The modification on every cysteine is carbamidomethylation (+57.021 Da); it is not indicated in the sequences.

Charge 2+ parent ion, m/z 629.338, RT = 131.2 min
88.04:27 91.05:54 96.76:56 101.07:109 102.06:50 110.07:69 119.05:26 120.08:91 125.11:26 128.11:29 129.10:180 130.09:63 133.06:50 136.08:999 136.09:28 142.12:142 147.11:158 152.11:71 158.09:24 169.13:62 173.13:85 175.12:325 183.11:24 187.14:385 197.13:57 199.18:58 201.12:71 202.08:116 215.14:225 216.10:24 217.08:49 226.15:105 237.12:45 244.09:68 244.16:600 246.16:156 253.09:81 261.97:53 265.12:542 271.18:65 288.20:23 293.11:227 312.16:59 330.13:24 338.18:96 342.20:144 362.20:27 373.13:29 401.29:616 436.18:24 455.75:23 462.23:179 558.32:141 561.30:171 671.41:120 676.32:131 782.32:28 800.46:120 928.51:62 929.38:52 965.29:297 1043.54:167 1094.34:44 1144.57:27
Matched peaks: y(2) (244.16) | a(2) (187.14) | b(2) (215.14) | y(1)-H2O (129.10) | y(9) (1043.54) | y(1) (147.11) | y(5) (558.32) | y(6) (671.41) | y(7) (800.46) | imm. Q (101.07) | y(2)-H2O (226.15) | y(1)-NH3 (130.09) | y(8) (928.51) | b(3)-H2O (312.16) | b(2)-H2O (197.13) | imm. E (102.06) | internal DQE (373.13) | imm. D (88.04) | y(10) (1144.57) | y(8)-H2O 2+ (455.75)
Best candidate: LTDQELSNIPK - very high
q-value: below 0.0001; Protein match: Prefoldin subunit 1 (TRIADDRAFT_59152, B3S4N6); Order not fixed by the main ion series: S7-I9

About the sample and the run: The analysed material came from Trichoplax sp. H2. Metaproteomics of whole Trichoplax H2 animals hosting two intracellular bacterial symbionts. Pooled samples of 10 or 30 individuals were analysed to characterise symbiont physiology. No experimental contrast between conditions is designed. Experimental condition: material: whole animals. Proteins were cut into peptides with trypsin. Setup: Q Exactive, HCD.